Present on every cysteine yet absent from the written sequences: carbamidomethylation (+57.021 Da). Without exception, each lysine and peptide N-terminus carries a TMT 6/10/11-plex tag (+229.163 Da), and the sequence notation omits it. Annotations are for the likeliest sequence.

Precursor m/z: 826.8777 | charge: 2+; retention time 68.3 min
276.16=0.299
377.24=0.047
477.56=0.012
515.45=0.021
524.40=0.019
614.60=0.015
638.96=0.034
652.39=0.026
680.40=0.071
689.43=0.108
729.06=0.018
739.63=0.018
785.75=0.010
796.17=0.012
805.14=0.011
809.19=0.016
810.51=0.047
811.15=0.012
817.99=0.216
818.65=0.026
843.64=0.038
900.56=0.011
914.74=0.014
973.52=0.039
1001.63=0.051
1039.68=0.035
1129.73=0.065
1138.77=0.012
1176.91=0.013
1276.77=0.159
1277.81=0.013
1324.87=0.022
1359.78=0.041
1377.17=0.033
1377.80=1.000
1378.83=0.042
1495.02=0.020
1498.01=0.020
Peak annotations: 276.16 (y2), 377.24 (y3), 524.40 (y4), 652.39 (y5), 680.40 (b4), 810.51 (y7), 817.99 (precursor-H2O^2), 843.64 (b5), 900.56 (b6), 973.52 (y8), 1001.63 (b7), 1129.73 (b8), 1276.77 (b9), 1277.81 (b9 M+1), 1359.78 (b10-H2O), 1377.80 (b10), 1378.83 (b10 M+1)
Call: YESAYGTQFTPC - secure
Mods: only the fixed ones
Elemental formula: C71[13C]4H106N15[15N]O24S
Calculated monoisotopic mass: 1651.7391 Da
Protein match: Trifunctional enzyme subunit alpha, mitochondrial (Hadha, Q8BMS1)
Protein positions: 736-747
Protein's organism: Mus musculus
Peptide ends: one end was not made by the enzyme
Stretches of unproven order: Y1-A4, P11-C12

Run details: Organism of origin: Mus musculus. Sample conditions: strain: Diversity Outbred; material: heart; mixed in run: 10 mice of ages 6, 12 and 18 months, both sexes. Digestion enzyme: trypsin. Tandem mass spectra were obtained on Orbitrap Fusion by means of CID fragmentation. Low-resolution MS/MS; allow 0.5 m/z on fragment masses.